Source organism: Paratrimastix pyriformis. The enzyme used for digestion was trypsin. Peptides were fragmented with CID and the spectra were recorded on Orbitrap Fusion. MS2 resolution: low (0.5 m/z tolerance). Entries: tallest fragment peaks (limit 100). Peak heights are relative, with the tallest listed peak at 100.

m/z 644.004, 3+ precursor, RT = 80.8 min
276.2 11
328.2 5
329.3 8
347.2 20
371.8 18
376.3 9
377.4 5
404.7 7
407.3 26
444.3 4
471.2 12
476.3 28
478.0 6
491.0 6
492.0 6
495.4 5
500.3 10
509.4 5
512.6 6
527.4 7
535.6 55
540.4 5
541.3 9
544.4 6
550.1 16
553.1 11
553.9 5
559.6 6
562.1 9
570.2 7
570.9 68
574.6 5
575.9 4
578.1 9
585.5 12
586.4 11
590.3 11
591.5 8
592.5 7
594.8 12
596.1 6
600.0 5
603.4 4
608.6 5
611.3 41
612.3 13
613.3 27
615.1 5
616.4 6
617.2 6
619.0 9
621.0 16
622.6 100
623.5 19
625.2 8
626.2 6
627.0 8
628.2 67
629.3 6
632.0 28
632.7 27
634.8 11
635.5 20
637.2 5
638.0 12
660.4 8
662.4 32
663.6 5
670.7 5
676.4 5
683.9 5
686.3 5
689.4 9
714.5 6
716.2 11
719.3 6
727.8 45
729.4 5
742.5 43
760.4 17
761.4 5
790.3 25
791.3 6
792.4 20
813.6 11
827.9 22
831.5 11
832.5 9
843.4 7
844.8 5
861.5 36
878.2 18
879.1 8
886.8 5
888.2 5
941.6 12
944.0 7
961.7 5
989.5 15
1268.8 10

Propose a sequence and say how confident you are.
[+229.1629]-QAALEAQQAQWEATR
Probability correct: 99%
Other possibilities: none

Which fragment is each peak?
| m/z | ion |
|---|---|
| 276.2 | y2 |
| 347.2 | y3 |
| 471.2 | b7++ |
| 476.3 | y4 |
| 495.4 | y8++ |
| 500.3 | b3 |
| 535.6 | b8++ |
| 570.9 | b9++ |
| 585.5 | a4 |
| 594.8 | y10++ |
| 613.3 | b4 |
| 634.8 | b10++ |
| 662.4 | y5 |
| 716.2 | y12++ |
| 727.8 | b11++ |
| 742.5 | b5 |
| 790.3 | y6 |
| 791.3 | y6 isotope |
| 792.4 | b12++ |
| 813.6 | b6 |
| 827.9 | b13++ |
| 861.5 | y7 |
| 941.6 | b7 |
| 989.5 | y8 |
| 1268.8 | b10 |

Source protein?
Zinc finger protein DZIP1 (PAPYR_6744, A0ABQ8UIG6), residues 333 to 347.

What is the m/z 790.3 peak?
That peak, m/z 790.3, is y6: the last 6 residues (QWEATR), charge 1+.

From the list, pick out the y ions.
y2, y3, y4, y5, y6, y7, y8, y10 and y12.

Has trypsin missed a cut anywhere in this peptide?
No.